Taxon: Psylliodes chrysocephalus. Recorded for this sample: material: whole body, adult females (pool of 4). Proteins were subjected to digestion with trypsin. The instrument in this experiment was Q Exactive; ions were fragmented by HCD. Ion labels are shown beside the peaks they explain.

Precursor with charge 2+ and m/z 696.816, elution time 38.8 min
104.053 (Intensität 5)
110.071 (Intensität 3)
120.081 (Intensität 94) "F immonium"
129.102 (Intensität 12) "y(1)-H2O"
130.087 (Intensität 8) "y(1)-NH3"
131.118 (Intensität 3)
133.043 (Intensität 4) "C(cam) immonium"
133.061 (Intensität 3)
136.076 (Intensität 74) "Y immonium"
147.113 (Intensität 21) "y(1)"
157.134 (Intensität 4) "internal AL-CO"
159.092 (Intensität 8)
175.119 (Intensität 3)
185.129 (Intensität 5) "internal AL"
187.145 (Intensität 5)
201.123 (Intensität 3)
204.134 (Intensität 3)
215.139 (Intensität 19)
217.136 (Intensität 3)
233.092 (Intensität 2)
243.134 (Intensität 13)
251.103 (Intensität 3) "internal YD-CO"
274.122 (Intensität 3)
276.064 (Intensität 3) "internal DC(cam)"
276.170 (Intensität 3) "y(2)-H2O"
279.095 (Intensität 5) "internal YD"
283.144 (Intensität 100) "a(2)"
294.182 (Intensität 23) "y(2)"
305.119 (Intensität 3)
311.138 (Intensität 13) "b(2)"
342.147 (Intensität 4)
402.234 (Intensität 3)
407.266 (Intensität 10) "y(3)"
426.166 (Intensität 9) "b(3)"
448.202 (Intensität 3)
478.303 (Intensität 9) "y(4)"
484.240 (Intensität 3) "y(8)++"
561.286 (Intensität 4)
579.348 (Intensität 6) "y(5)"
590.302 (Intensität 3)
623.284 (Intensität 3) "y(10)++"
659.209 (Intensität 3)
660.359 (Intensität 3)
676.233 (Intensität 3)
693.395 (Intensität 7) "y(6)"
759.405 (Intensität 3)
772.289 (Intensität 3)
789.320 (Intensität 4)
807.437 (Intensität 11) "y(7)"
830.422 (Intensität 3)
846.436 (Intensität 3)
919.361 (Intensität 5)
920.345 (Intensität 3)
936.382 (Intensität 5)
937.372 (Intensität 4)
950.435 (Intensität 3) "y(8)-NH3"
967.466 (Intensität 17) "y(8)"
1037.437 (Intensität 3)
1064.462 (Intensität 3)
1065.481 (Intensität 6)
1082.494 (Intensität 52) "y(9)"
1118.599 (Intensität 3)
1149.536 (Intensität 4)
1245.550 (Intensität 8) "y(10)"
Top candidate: FYDC(cam)NNTALFK - near certain
Modifications: carbamidomethylation on C4; Elemental formula: C63H89N15O19S; Theoretical neutral mass: 1391.6180 Da; Matched intensity: 77%; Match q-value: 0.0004; Protein: Cytokine-like nuclear factor N-PAC (PSYICH_LOCUS3594, A0A9P0GAM1); Protein positions: 70-80; Measured neutral mass: 1391.617 Da; Residues whose order the peaks leave open: none
Probably mixed in: LEESSWVIEDGK [z=2] - y(2) 204.13, b(2) 243.13, y(4) 448.20, y(5) 561.29, y(6) 660.36, y(7) 846.44, y(10) 1149.54